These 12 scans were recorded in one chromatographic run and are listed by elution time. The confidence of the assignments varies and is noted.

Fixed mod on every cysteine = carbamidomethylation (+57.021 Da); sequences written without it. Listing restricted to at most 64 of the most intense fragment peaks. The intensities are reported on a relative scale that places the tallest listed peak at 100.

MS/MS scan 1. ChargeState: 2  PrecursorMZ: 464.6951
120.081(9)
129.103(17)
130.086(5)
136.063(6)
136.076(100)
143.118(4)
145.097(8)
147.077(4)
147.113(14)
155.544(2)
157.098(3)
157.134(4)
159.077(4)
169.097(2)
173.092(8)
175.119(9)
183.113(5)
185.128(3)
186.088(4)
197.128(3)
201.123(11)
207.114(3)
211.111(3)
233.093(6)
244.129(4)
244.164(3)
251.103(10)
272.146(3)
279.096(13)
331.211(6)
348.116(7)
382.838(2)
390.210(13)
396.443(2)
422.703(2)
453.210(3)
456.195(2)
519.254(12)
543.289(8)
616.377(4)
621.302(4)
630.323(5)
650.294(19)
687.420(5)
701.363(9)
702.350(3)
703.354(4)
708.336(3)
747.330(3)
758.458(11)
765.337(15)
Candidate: unidentified
Measured neutral mass: 927.376 Da

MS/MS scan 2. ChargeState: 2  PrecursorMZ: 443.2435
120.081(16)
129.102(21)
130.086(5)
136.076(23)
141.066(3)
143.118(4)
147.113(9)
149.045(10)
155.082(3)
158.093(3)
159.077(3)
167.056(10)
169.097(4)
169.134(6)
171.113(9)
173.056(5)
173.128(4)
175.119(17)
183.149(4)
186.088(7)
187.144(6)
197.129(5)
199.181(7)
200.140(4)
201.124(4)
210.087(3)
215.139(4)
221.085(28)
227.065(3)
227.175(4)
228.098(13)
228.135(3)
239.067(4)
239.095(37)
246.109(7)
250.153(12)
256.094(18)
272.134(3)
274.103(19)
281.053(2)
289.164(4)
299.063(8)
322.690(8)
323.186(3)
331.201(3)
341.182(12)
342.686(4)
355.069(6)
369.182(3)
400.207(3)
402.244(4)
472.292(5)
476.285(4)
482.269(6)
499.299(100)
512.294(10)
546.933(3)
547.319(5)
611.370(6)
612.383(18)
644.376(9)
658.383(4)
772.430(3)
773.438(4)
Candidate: DGTLPLNR
Confidence in the match: 99%
Intensity explained: 37% | Measured neutral mass: 884.472 Da
Peak identities:
120.081(16) n/a
129.102(21) n/a
130.086(5) n/a
136.076(23) n/a
141.066(3) n/a
143.118(4) n/a
147.113(9) n/a
149.045(10) n/a
155.082(3) n/a
158.093(3) y1-NH3
159.077(3) n/a
167.056(10) n/a
169.097(4) n/a
169.134(6) n/a
171.113(9) n/a
173.056(5) b2
173.128(4) n/a
175.119(17) y1
183.149(4) n/a
186.088(7) n/a
187.144(6) n/a
197.129(5) n/a
199.181(7) n/a
200.140(4) n/a
201.124(4) n/a
210.087(3) n/a
215.139(4) n/a
221.085(28) n/a
227.065(3) n/a
227.175(4) n/a
228.098(13) n/a
228.135(3) n/a
239.067(4) n/a
239.095(37) n/a
246.109(7) a3
250.153(12) y4²⁺
256.094(18) b3-H2O
272.134(3) y2-NH3
274.103(19) b3
281.053(2) n/a
289.164(4) y2
299.063(8) n/a
322.690(8) n/a
323.186(3) n/a
331.201(3) n/a
341.182(12) n/a
342.686(4) n/a
355.069(6) n/a
369.182(3) n/a
400.207(3) n/a
402.244(4) y3
472.292(5) n/a
476.285(4) n/a
482.269(6) y4-NH3
499.299(100) y4
512.294(10) n/a
546.933(3) n/a
547.319(5) n/a
611.370(6) n/a
612.383(18) y5
644.376(9) n/a
658.383(4) n/a
772.430(3) n/a
773.438(4) n/a

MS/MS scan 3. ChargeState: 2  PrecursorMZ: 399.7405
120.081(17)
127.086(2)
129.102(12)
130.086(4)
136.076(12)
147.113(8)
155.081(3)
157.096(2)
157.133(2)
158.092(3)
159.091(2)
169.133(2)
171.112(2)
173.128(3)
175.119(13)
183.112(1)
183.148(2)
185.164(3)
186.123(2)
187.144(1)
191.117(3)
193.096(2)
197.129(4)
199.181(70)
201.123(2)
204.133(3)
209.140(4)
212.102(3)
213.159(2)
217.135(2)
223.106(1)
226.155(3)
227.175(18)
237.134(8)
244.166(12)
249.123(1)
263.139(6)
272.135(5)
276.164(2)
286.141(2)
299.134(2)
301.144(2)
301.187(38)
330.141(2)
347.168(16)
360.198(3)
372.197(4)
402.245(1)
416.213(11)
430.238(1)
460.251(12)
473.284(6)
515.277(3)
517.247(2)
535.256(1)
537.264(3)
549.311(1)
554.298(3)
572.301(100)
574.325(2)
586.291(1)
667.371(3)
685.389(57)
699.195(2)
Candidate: ILGVDGPK
Confidence in the match: 99%
Intensity explained: 67% | Measured neutral mass: 797.466 Da
Peak identities:
120.081(17) n/a
127.086(2) internal GP-CO
129.102(12) y1-H2O
130.086(4) y1-NH3
136.076(12) n/a
147.113(8) y1
155.081(3) internal GP
157.096(2) internal GV
157.133(2) n/a
158.092(3) n/a
159.091(2) n/a
169.133(2) n/a
171.112(2) internal LG
173.128(3) n/a
175.119(13) n/a
183.112(1) n/a
183.148(2) n/a
185.164(3) n/a
186.123(2) n/a
187.144(1) n/a
191.117(3) n/a
193.096(2) n/a
197.129(4) n/a
199.181(70) a2
201.123(2) n/a
204.133(3) n/a
209.140(4) n/a
212.102(3) n/a
213.159(2) n/a
217.135(2) n/a
223.106(1) n/a
226.155(3) y2-H2O
227.175(18) b2
237.134(8) n/a
244.166(12) y2
249.123(1) n/a
263.139(6) n/a
272.135(5) n/a
276.164(2) n/a
286.141(2) n/a
299.134(2) n/a
301.144(2) n/a
301.187(38) y3
330.141(2) n/a
347.168(16) n/a
360.198(3) n/a
372.197(4) n/a
402.245(1) n/a
416.213(11) y4
430.238(1) n/a
460.251(12) n/a
473.284(6) n/a
515.277(3) y5
517.247(2) n/a
535.256(1) n/a
537.264(3) n/a
549.311(1) n/a
554.298(3) y6-H2O
572.301(100) y6
574.325(2) n/a
586.291(1) n/a
667.371(3) y7-H2O
685.389(57) y7
699.195(2) n/a

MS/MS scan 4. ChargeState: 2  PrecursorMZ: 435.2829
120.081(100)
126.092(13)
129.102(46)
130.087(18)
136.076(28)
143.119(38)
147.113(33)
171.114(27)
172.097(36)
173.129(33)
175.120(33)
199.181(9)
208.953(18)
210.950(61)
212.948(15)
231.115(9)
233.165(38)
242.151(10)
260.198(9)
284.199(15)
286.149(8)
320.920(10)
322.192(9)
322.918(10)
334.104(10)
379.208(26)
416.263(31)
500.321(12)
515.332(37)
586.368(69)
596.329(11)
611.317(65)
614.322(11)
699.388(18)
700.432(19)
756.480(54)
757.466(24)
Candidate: IGLAVIQR
Confidence in the match: 98%
Intensity explained: 32% | Measured neutral mass: 868.551 Da
Peak identities:
120.081(100) n/a
126.092(13) n/a
129.102(46) n/a
130.087(18) n/a
136.076(28) n/a
143.119(38) a2
147.113(33) n/a
171.114(27) b2
172.097(36) n/a
173.129(33) n/a
175.120(33) y1
199.181(9) n/a
208.953(18) n/a
210.950(61) n/a
212.948(15) n/a
231.115(9) n/a
233.165(38) n/a
242.151(10) internal GLA
260.198(9) n/a
284.199(15) b3
286.149(8) y2-NH3
320.920(10) n/a
322.192(9) n/a
322.918(10) n/a
334.104(10) n/a
379.208(26) n/a
416.263(31) y3
500.321(12) n/a
515.332(37) y4
586.368(69) y5
596.329(11) n/a
611.317(65) n/a
614.322(11) n/a
699.388(18) n/a
700.432(19) n/a
756.480(54) y7
757.466(24) n/a

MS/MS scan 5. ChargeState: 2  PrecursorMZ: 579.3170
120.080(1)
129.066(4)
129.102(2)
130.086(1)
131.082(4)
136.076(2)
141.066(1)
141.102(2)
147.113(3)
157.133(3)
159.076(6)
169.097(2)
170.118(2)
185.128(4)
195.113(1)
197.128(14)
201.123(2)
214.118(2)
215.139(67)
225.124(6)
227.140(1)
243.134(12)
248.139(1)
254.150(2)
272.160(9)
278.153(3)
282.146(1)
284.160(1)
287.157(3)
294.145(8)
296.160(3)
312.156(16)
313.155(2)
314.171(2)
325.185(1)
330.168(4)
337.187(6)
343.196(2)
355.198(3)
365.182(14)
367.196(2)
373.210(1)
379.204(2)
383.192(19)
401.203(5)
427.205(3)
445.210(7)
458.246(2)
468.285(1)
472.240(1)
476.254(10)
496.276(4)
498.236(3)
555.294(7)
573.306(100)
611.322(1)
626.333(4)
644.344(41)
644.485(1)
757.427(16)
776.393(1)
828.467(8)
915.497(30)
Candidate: EISALAPPTMK
Confidence in the match: 99%
Intensity explained: 84% | Measured neutral mass: 1156.619 Da
Peak identities:
120.080(1) n/a
129.066(4) n/a
129.102(2) y1-H2O
130.086(1) y1-NH3
131.082(4) internal SA-CO
136.076(2) n/a
141.066(1) internal SA-H2O
141.102(2) internal AP-CO
147.113(3) y1
157.133(3) internal AL-CO
159.076(6) internal SA
169.097(2) internal AP
170.118(2) n/a
185.128(4) internal AL
195.113(1) internal PP
197.128(14) n/a
201.123(2) internal IS
214.118(2) n/a
215.139(67) a2
225.124(6) b2-H2O
227.140(1) n/a
243.134(12) b2
248.139(1) n/a
254.150(2) internal ISA-H2O
272.160(9) internal ISA
278.153(3) y2
282.146(1) n/a
284.160(1) n/a
287.157(3) y5²⁺
294.145(8) n/a
296.160(3) internal PPT
312.156(16) b3-H2O
313.155(2) n/a
314.171(2) n/a
325.185(1) n/a
330.168(4) b3
337.187(6) n/a
343.196(2) internal SALA
355.198(3) n/a
365.182(14) n/a
367.196(2) internal APPT
373.210(1) a4
379.204(2) y3
383.192(19) b4-H2O
401.203(5) b4
427.205(3) internal PPTM
445.210(7) n/a
458.246(2) y4-H2O
468.285(1) n/a
472.240(1) n/a
476.254(10) y4
496.276(4) b5-H2O
498.236(3) n/a
555.294(7) y5-H2O
573.306(100) y5
611.322(1) n/a
626.333(4) y6-H2O
644.344(41) y6
644.485(1) n/a
757.427(16) y7
776.393(1) n/a
828.467(8) y8
915.497(30) y9

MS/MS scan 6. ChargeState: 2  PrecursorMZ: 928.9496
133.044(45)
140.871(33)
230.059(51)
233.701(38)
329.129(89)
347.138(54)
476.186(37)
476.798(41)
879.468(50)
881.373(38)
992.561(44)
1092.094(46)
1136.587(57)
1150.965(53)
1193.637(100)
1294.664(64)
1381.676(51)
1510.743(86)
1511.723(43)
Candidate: CSVESTGGSIYNVNTIR
Confidence in the match: 90%
Intensity explained: 66% | Measured neutral mass: 1855.885 Da
Peak identities:
133.044(45) a1
140.871(33) n/a
230.059(51) b2-H2O
233.701(38) n/a
329.129(89) b3-H2O
347.138(54) b3
476.186(37) b4
476.798(41) n/a
879.468(50) y7
881.373(38) n/a
992.561(44) y8
1092.094(46) n/a
1136.587(57) y10
1150.965(53) n/a
1193.637(100) y11
1294.664(64) y12
1381.676(51) n/a
1510.743(86) y14
1511.723(43) n/a

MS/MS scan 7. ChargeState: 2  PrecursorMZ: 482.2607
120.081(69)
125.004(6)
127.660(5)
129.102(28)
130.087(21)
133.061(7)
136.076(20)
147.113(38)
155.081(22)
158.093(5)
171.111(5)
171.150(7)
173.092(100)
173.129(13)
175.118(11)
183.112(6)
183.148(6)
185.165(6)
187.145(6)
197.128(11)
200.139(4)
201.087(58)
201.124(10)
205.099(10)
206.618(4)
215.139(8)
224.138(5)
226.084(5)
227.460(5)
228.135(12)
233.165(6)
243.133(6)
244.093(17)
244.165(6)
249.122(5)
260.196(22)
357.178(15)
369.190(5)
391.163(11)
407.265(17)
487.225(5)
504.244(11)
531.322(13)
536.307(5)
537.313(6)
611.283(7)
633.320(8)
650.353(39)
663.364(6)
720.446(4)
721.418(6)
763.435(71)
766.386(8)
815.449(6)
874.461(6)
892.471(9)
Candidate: AELNEFLK
Confidence in the match: 99%
Intensity explained: 70% | Measured neutral mass: 962.507 Da
Peak identities:
120.081(69) Imm-F
125.004(6) n/a
127.660(5) n/a
129.102(28) y1-H2O
130.087(21) y1-NH3
133.061(7) n/a
136.076(20) n/a
147.113(38) y1
155.081(22) n/a
158.093(5) n/a
171.111(5) n/a
171.150(7) n/a
173.092(100) a2
173.129(13) n/a
175.118(11) n/a
183.112(6) n/a
183.148(6) n/a
185.165(6) n/a
187.145(6) n/a
197.128(11) n/a
200.139(4) internal LN-CO
201.087(58) b2
201.124(10) n/a
205.099(10) n/a
206.618(4) n/a
215.139(8) internal EL-CO
224.138(5) n/a
226.084(5) internal NE-H2O
227.460(5) n/a
228.135(12) internal LN
233.165(6) n/a
243.133(6) internal EL
244.093(17) internal NE
244.165(6) n/a
249.122(5) n/a
260.196(22) y2
357.178(15) internal ELN
369.190(5) n/a
391.163(11) internal NEF
407.265(17) y3
487.225(5) n/a
504.244(11) internal LNEF
531.322(13) n/a
536.307(5) y4
537.313(6) n/a
611.283(7) n/a
633.320(8) y5-NH3
650.353(39) y5
663.364(6) n/a
720.446(4) n/a
721.418(6) n/a
763.435(71) y6
766.386(8) n/a
815.449(6) n/a
874.461(6) y7-H2O
892.471(9) y7

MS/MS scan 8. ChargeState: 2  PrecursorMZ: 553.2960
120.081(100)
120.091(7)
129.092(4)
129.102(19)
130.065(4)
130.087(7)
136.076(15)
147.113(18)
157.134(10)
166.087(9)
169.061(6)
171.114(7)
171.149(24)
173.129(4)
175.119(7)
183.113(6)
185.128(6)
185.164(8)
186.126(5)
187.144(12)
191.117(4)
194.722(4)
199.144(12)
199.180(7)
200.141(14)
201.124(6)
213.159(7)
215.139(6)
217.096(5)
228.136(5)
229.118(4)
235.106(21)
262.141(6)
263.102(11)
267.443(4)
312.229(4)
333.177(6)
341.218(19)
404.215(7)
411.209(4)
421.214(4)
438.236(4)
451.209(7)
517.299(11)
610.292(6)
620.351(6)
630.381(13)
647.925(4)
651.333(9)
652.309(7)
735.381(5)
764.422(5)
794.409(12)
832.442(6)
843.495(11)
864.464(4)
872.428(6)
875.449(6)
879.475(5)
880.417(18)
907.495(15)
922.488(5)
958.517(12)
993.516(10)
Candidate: FDVINLAADK
Confidence in the match: 95%
Intensity explained: 40% | Measured neutral mass: 1104.577 Da
Peak identities:
120.081(100) Imm-F
120.091(7) n/a
129.092(4) n/a
129.102(19) y1-H2O
130.065(4) n/a
130.087(7) y1-NH3
136.076(15) n/a
147.113(18) y1
157.134(10) n/a
166.087(9) n/a
169.061(6) n/a
171.114(7) n/a
171.149(24) n/a
173.129(4) n/a
175.119(7) n/a
183.113(6) n/a
185.128(6) n/a
185.164(8) n/a
186.126(5) n/a
187.144(12) n/a
191.117(4) n/a
194.722(4) n/a
199.144(12) n/a
199.180(7) n/a
200.141(14) n/a
201.124(6) n/a
213.159(7) n/a
215.139(6) n/a
217.096(5) n/a
228.136(5) n/a
229.118(4) n/a
235.106(21) a2
262.141(6) y2
263.102(11) b2
267.443(4) n/a
312.229(4) n/a
333.177(6) y3
341.218(19) internal INL
404.215(7) y4
411.209(4) n/a
421.214(4) n/a
438.236(4) n/a
451.209(7) n/a
517.299(11) y5
610.292(6) n/a
620.351(6) n/a
630.381(13) n/a
647.925(4) n/a
651.333(9) n/a
652.309(7) n/a
735.381(5) n/a
764.422(5) n/a
794.409(12) n/a
832.442(6) n/a
843.495(11) y8
864.464(4) n/a
872.428(6) n/a
875.449(6) n/a
879.475(5) n/a
880.417(18) n/a
907.495(15) n/a
922.488(5) n/a
958.517(12) y9
993.516(10) n/a

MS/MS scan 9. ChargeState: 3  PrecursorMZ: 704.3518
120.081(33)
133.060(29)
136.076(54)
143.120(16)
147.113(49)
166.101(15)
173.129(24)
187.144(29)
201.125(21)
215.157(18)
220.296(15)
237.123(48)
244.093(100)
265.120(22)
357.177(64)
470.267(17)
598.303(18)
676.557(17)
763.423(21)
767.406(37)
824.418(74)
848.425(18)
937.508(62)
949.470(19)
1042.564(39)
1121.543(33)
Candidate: unknown
Measured neutral mass: 2110.034 Da

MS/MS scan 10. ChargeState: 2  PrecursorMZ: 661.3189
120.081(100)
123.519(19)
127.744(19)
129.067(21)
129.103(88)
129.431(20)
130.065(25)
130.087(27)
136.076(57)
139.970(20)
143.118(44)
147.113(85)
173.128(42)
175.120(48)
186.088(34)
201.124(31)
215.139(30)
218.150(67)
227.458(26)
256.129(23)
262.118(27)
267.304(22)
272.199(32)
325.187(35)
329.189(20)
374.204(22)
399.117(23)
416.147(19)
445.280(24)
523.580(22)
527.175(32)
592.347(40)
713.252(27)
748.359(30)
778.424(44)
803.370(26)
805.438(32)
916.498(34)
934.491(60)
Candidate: QGDDQWFNIAK
Confidence in the match: 90%
Intensity explained: 46% | Measured neutral mass: 1320.623 Da
Peak identities:
120.081(100) Imm-F
123.519(19) n/a
127.744(19) n/a
129.067(21) n/a
129.103(88) y1-H2O
129.431(20) n/a
130.065(25) n/a
130.087(27) y1-NH3
136.076(57) n/a
139.970(20) n/a
143.118(44) n/a
147.113(85) y1
173.128(42) n/a
175.120(48) n/a
186.088(34) b2
201.124(31) y2-NH3
215.139(30) n/a
218.150(67) y2
227.458(26) n/a
256.129(23) n/a
262.118(27) n/a
267.304(22) n/a
272.199(32) n/a
325.187(35) n/a
329.189(20) n/a
374.204(22) n/a
399.117(23) b4-NH3
416.147(19) b4
445.280(24) y4
523.580(22) n/a
527.175(32) b5-NH3
592.347(40) y5
713.252(27) b6-NH3
748.359(30) n/a
778.424(44) y6
803.370(26) n/a
805.438(32) n/a
916.498(34) n/a
934.491(60) n/a

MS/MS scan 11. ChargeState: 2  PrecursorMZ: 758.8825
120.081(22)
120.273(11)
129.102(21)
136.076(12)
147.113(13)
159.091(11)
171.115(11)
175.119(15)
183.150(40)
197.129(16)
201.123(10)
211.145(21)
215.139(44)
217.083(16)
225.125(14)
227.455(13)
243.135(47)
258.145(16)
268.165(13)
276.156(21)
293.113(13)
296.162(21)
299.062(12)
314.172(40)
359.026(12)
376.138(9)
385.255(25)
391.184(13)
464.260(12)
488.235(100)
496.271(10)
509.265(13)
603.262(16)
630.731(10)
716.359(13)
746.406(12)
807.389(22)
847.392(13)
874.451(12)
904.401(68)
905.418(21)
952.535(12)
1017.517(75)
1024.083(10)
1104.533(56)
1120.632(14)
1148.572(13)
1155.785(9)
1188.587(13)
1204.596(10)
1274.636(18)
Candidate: EIAVSLGMLDPDEK
Confidence in the match: 99%
Intensity explained: 51% | Measured neutral mass: 1515.750 Da
Peak identities:
120.081(22) n/a
120.273(11) n/a
129.102(21) y1-H2O
136.076(12) n/a
147.113(13) y1
159.091(11) n/a
171.115(11) internal AV
175.119(15) n/a
183.150(40) n/a
197.129(16) n/a
201.123(10) internal SL
211.145(21) n/a
215.139(44) a2
217.083(16) n/a
225.125(14) b2-H2O
227.455(13) n/a
243.135(47) b2
258.145(16) y2-H2O
268.165(13) n/a
276.156(21) y2
293.113(13) n/a
296.162(21) b3-H2O
299.062(12) n/a
314.172(40) b3
359.026(12) n/a
376.138(9) n/a
385.255(25) n/a
391.184(13) y3
464.260(12) n/a
488.235(100) y4
496.271(10) n/a
509.265(13) n/a
603.262(16) y5
630.731(10) n/a
716.359(13) y6
746.406(12) n/a
807.389(22) n/a
847.392(13) y7
874.451(12) n/a
904.401(68) y8
905.418(21) n/a
952.535(12) n/a
1017.517(75) n/a
1024.083(10) n/a
1104.533(56) y10
1120.632(14) n/a
1148.572(13) n/a
1155.785(9) n/a
1188.587(13) n/a
1204.596(10) n/a
1274.636(18) y12

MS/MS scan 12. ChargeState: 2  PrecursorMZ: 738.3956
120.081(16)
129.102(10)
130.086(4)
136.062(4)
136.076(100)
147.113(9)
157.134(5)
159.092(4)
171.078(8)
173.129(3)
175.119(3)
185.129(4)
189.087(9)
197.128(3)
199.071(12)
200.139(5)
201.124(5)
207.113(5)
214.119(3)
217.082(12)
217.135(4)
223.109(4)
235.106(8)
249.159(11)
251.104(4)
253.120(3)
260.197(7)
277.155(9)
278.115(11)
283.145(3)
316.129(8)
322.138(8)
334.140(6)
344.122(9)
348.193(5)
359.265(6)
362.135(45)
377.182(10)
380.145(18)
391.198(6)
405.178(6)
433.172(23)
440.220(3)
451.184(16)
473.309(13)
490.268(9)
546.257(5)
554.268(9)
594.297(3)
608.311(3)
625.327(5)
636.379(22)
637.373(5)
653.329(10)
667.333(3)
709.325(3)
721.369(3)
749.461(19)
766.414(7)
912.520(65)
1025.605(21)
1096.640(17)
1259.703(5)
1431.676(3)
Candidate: ESYAIYIYNVLK
Confidence in the match: 99%
Intensity explained: 80% | Measured neutral mass: 1474.777 Da
Peak identities:
120.081(16) n/a
129.102(10) y1-H2O
130.086(4) y1-NH3
136.062(4) n/a
136.076(100) Imm-Y
147.113(9) y1
157.134(5) internal AI-CO
159.092(4) n/a
171.078(8) n/a
173.129(3) n/a
175.119(3) n/a
185.129(4) internal AI
189.087(9) a2
197.128(3) n/a
199.071(12) b2-H2O
200.139(5) n/a
201.124(5) n/a
207.113(5) internal YA-CO
214.119(3) internal NV
217.082(12) b2
217.135(4) n/a
223.109(4) internal SY-CO
235.106(8) internal YA
249.159(11) internal IY-CO
251.104(4) internal SY
253.120(3) n/a
260.197(7) y2
277.155(9) internal IY
278.115(11) internal YN
283.145(3) n/a
316.129(8) n/a
322.138(8) internal SYA
334.140(6) n/a
344.122(9) n/a
348.193(5) internal YAI
359.265(6) y3
362.135(45) b3-H2O
377.182(10) internal YNV
380.145(18) b3
391.198(6) internal IYN
405.178(6) n/a
433.172(23) b4-H2O
440.220(3) internal YIY
451.184(16) b4
473.309(13) y4
490.268(9) internal IYNV
546.257(5) b5-H2O
554.268(9) n/a
594.297(3) n/a
608.311(3) n/a
625.327(5) n/a
636.379(22) y5
637.373(5) n/a
653.329(10) n/a
667.333(3) n/a
709.325(3) b6-H2O
721.369(3) n/a
749.461(19) y6
766.414(7) n/a
912.520(65) y7
1025.605(21) y8
1096.640(17) y9
1259.703(5) y10
1431.676(3) n/a

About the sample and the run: The digesting enzyme was trypsin. Which instrument and fragmentation? LTQ Orbitrap and HCD.